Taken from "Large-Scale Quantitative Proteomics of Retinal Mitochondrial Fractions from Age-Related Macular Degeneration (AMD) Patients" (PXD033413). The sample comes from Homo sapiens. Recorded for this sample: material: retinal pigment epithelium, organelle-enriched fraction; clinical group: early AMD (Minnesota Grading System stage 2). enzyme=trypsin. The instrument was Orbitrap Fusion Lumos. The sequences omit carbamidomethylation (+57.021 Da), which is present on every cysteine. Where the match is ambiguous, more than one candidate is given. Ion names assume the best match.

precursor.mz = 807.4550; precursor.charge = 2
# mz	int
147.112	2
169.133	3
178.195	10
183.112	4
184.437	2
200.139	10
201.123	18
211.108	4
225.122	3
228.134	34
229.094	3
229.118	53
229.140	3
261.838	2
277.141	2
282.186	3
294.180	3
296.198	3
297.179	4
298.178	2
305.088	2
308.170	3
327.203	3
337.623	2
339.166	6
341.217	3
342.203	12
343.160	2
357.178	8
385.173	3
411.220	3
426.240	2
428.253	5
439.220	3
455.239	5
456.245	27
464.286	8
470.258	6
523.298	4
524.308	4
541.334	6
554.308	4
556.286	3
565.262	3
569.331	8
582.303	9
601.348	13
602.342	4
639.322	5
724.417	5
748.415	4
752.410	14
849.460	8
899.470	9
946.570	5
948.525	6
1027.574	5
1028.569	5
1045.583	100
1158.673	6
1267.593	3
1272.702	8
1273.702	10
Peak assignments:
y1+ +K	147.112
y2+ +F	294.180
y4+ +GL	464.286
y5+ +H	601.348
y6+ +F	748.415
y7+ +T	849.460
y8+ +V	948.525
y9+ +P	1045.583
y9++	523.298
y10+ +I	1158.673
y11+ +N	1272.702
b2+ +VE	229.118
b3+ +I	342.203
b4+ +N	456.245
b5+ +I	569.331
y9-H2O+	1027.574
y9-NH3+	1028.569
b2-H2O+	211.108
b4-NH3+	439.220
a2+	201.123
a4+	428.253
a5+	541.334
internal-IN-CO	200.139
internal-IN	228.134
internal-PVT	298.178
internal-HGL	308.170
internal-EIN-H2O	339.166
internal-INI	341.217
internal-EIN	357.178
internal-FHGL	455.239
internal-EINI	470.258
internal-PVTFH	582.303
internal-PVTFHG	639.322
internal-IN iso1	229.140
y11+ iso1	1273.702
Putative peptide: VEINIPVTFHGLFK
Confidence: 99%
Not ruled out: none
Modifications: none; Formula: C78H120N18O19; Precursor mass error: -1.4 ppm; Share of listed intensity explained: 79%; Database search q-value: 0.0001; Precursor neutral mass: 1612.895 Da; Order not fixed by the main ion series: V1-E2, G11-L12